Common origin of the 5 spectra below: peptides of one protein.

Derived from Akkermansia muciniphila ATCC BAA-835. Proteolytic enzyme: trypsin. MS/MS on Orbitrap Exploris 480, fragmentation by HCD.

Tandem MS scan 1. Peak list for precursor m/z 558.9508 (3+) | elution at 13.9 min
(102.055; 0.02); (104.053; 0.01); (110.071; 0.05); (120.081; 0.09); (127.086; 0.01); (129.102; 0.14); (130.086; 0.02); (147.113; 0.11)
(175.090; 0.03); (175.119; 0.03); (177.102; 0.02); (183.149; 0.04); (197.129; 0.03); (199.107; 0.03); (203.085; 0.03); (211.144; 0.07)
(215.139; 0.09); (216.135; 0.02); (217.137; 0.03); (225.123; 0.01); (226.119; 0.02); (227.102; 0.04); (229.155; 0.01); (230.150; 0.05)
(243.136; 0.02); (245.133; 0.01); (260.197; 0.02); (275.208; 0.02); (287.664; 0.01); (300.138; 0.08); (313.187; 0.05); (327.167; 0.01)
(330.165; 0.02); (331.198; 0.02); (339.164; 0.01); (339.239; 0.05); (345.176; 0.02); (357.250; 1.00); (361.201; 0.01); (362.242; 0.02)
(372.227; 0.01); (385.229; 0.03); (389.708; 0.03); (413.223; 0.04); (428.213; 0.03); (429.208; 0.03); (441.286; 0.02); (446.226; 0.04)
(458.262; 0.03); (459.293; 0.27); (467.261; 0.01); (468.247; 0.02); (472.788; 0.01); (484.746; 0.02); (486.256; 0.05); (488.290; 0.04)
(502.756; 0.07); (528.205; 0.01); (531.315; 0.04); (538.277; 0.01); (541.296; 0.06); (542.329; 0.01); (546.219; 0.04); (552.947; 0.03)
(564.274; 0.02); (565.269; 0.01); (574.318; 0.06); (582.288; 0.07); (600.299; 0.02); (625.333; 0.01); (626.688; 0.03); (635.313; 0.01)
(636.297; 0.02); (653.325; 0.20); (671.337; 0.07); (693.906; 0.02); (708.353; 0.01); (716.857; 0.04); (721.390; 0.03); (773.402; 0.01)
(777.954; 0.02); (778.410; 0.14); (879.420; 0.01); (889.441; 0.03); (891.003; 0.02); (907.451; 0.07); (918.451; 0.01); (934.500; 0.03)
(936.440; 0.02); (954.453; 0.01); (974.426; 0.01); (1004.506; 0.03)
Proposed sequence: ELNKDAPEGFDPSKK (prob. 99%)
Explained peaks:
y1 147.113
y2 275.208
y3 362.242
y4 459.293
y4^2 230.150
y5 574.318
y5^2 287.664
y6 721.390
y6^2 361.201
y7 778.410
y7^2 389.708
y8 907.451
y9 1004.506
y9^2 502.756
y10^2 538.277
y13^2 716.857
y14^2 773.402
b2 243.136
b5 600.299
b6 671.337
b9 954.453
y1-H2O 129.102
y1-NH3 130.086
y4-H2O 441.286
y8-H2O 889.441
b2-H2O 225.123
b3-H2O 339.164
b4-H2O 467.261
b4-NH3 468.247
b5-H2O 582.288
b6-H2O 653.325
b6-H2O^2 327.167
b8-H2O 879.420
b9-H2O 936.440
a1 102.055
a2 215.139
precursor-H2O^3 552.947
PE-CO internal 199.107
SK internal 216.135
PE internal 227.102
PSK internal 313.187
DPSK internal 428.213
NKDA internal 429.208
PEGFD internal 546.219
F immonium 120.081

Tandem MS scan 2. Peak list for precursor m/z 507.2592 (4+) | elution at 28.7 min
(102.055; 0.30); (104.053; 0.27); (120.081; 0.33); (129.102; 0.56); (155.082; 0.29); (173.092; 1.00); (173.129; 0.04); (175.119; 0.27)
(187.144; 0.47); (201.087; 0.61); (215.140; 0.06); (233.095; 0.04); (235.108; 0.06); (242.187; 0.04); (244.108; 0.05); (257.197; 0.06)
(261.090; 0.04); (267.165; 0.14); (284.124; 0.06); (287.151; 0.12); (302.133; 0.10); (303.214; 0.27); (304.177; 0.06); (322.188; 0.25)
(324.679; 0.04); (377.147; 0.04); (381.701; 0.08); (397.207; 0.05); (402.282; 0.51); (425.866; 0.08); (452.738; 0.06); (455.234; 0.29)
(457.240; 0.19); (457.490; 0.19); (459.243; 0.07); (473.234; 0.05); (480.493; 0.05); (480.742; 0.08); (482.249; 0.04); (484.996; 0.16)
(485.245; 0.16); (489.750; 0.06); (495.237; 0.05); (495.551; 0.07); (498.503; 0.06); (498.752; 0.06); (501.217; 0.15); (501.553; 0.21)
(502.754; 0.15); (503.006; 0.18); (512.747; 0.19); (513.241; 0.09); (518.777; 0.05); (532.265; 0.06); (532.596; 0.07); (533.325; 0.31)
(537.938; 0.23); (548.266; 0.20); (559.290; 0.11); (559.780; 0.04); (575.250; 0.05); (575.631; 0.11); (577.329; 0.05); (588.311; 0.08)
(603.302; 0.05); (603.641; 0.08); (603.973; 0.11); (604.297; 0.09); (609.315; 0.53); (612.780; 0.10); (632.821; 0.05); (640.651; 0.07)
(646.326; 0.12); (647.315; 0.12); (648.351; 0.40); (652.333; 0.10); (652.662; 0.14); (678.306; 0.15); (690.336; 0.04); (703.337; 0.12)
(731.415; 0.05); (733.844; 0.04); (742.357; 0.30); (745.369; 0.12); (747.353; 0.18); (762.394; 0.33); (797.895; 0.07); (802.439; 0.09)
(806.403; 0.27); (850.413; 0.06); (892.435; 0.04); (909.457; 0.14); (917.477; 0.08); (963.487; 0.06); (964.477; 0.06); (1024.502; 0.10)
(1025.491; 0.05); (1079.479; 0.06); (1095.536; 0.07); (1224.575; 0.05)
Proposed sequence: AETIKKMEADFNDMVKR (prob. 99%)
Explained peaks:
y1 175.119
y2 303.214
y3 402.282
y4 533.325
y4^2 267.165
y5 648.351
y5^2 324.679
y6 762.394
y6^2 381.701
y7 909.457
y7^2 455.234
y8^2 512.747
y9 1095.536
y9^2 548.266
y10 1224.575
y10^2 612.780
y11^2 678.306
y12^2 742.357
y12^3 495.237
y13^2 806.403
y13^3 537.938
y14^3 575.631
y15^3 609.315
y16^3 652.333
b2 201.087
b3 302.133
b11^2 632.821
b13^2 747.353
y6-NH3 745.369
y7-NH3 892.435
y12-NH3^2 733.844
y13-NH3^2 797.895
b3-H2O 284.124
b4-H2O 397.207
b8-H2O^2 457.240
a2 173.092
precursor-H2O^4 502.754
precursor-NH3^4 503.006
TI-CO internal 187.144
TI internal 215.140
ME-CO internal 233.095
IK internal 242.187
KK internal 257.197
ME internal 261.090
DFN internal 377.147
E immonium 102.055
M immonium 104.053
F immonium 120.081
y16^3 M+1 652.662

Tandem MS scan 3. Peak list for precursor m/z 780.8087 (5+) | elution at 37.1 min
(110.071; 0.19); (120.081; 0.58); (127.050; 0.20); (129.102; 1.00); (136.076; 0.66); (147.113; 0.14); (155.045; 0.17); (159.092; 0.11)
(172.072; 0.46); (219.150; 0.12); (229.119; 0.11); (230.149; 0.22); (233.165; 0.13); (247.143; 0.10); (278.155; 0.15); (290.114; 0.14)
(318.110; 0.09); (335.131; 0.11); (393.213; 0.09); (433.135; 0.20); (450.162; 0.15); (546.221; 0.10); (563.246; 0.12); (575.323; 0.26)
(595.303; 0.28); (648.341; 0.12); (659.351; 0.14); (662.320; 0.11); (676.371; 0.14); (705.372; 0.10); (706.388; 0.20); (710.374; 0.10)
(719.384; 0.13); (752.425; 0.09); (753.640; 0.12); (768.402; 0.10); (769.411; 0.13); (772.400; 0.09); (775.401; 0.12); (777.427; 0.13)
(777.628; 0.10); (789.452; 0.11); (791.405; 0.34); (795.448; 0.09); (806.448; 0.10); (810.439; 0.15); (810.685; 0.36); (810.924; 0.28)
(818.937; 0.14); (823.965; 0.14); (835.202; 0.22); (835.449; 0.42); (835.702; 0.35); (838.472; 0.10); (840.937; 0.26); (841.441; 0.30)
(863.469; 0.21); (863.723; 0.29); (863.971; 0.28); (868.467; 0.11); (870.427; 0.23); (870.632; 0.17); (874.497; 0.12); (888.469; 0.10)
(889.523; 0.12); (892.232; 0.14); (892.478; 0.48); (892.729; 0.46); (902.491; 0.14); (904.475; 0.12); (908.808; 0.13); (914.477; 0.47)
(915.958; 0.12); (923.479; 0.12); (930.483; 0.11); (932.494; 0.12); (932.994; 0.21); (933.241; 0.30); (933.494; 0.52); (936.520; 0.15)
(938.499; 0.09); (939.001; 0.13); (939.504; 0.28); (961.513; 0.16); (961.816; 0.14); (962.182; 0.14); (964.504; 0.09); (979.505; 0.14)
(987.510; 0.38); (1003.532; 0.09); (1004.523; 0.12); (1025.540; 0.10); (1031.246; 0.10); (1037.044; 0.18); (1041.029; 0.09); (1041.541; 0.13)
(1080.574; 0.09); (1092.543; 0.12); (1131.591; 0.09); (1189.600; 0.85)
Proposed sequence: GNYDLVLDKSAQALRSNQVFVYTKPGMDITPTVMK (prob. 99%)
Explained peaks:
y1 147.113
y2 278.155
y5 575.323
y6 676.371
y7 789.452
y8 904.475
y10 1092.543
y11 1189.600
y11^2 595.303
y12^2 659.351
y14^2 791.405
y15^2 840.937
y16^2 914.477
y24^3 908.808
y25^3 932.494
y26^3 961.513
b2 172.072
b3 335.131
b4 450.162
b5 563.246
b6 662.320
b7 775.401
b17^2 923.479
b18^2 987.510
b19^2 1037.044
y1-H2O 129.102
b2-NH3 155.045
b3-NH3 318.110
b4-NH3 433.135
b5-NH3 546.221
YTK internal 393.213
F immonium 120.081
Y immonium 136.076
y15^2 M+1 841.441

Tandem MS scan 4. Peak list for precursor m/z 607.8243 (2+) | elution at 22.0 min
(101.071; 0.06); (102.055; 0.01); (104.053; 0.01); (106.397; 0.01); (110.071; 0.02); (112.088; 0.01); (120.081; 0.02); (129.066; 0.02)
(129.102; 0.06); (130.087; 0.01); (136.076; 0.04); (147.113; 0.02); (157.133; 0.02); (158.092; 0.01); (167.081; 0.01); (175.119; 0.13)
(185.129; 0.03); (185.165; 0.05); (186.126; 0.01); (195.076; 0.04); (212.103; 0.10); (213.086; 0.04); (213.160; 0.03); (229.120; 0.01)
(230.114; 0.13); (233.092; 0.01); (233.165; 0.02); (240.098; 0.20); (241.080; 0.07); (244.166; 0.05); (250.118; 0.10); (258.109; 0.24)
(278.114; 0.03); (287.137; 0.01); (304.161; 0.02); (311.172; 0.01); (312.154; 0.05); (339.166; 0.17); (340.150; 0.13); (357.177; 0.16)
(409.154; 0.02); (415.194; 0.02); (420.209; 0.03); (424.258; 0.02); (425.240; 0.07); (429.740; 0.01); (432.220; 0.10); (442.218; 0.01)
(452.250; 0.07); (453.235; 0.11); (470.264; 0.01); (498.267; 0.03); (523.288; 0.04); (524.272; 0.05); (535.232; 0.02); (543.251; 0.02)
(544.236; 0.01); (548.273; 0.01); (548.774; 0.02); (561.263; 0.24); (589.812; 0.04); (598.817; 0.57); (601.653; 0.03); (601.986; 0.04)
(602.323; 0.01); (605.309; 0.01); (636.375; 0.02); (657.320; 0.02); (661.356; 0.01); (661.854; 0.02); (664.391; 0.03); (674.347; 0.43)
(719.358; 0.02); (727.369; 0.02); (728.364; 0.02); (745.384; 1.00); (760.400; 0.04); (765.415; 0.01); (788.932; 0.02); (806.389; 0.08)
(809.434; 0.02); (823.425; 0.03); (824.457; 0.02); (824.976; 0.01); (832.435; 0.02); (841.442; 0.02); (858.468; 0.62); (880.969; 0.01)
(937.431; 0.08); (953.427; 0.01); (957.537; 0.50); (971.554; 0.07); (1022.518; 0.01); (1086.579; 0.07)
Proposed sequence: QEVIALEQER (prob. 99%)
Explained peaks:
y1 175.119
y2 304.161
y3 432.220
y4 561.263
y5 674.347
y6 745.384
y7 858.468
y7^2 429.740
y8 957.537
y9 1086.579
b2 258.109
b3 357.177
b4 470.264
y1-NH3 158.092
y2-NH3 287.137
y3-NH3 415.194
y4-H2O 543.251
y4-NH3 544.236
y5-NH3 657.320
y6-H2O 727.369
y6-NH3 728.364
y7-NH3 841.442
b2-H2O 240.098
b2-NH3 241.080
b3-H2O 339.166
b3-NH3 340.150
b4-H2O 452.250
b4-NH3 453.235
b5-H2O 523.288
b5-NH3 524.272
b6-H2O 636.375
b7-H2O 765.415
b9-H2O 1022.518
a1 101.071
a2 230.114
precursor-H2O^2 598.817
IA-CO internal 157.133
IA internal 185.129
VI-CO internal 185.165
VI internal 213.160
EV internal 229.120
E immonium 102.055
R-NH3 immonium 112.088
Looks chimeric with: NYMSLADGSEK [z=2] - y1 147.113, b2 278.114, b3 409.154, y4 420.209, y5 535.232, y7 719.358, y8 806.389, y9 937.431

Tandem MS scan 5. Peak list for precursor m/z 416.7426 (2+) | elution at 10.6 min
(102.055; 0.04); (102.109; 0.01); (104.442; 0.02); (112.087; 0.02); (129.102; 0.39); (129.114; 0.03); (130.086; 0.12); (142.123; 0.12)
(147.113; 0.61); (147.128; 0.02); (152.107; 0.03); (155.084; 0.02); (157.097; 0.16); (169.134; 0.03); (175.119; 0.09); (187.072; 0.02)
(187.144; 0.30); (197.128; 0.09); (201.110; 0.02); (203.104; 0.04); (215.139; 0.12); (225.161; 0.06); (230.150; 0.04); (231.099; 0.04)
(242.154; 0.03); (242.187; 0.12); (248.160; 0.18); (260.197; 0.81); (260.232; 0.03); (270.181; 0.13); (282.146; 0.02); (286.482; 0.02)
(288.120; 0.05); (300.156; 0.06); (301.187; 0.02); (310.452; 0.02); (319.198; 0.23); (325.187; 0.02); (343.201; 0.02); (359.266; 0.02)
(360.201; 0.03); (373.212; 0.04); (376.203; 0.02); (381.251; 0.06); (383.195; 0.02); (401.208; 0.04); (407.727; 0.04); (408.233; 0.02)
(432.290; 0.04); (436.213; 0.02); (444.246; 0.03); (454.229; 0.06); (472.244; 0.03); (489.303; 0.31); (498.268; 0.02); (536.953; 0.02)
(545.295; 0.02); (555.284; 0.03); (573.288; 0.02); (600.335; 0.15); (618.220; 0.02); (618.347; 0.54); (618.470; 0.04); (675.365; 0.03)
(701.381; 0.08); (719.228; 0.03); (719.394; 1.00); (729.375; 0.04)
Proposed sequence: ITEGIATK (prob. 99%)
Explained peaks:
y1 147.113
y2 248.160
y3 319.198
y5 489.303
y6 618.347
y7 719.394
y7^2 360.201
b2 215.139
y1-H2O 129.102
y1-NH3 130.086
y2-H2O 230.150
y3-H2O 301.187
y6-H2O 600.335
y7-H2O 701.381
b2-H2O 197.128
b4-H2O 383.195
a2 187.144
precursor-NH3^2 408.233
EG internal 187.072
TE-CO internal 203.104
TE internal 231.099
EGI-H2O internal 282.146
TEG internal 288.120
EGI internal 300.156
GIAT internal 343.201
E immonium 102.055

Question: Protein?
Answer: Outer membrane chaperone Skp (OmpH) (Amuc_0405, B2UND1).

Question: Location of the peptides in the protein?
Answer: AETIKKMEADFNDMVKR (63-79), QEVIALEQER (102-111), ITEGIATK (140-147), GNYDLVLDKSAQALRSNQVFVYTKPGMDITPTVMK (148-182), ELNKDAPEGFDPSKK (183-197).

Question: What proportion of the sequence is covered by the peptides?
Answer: 40% coverage, from 85 of 211 residues.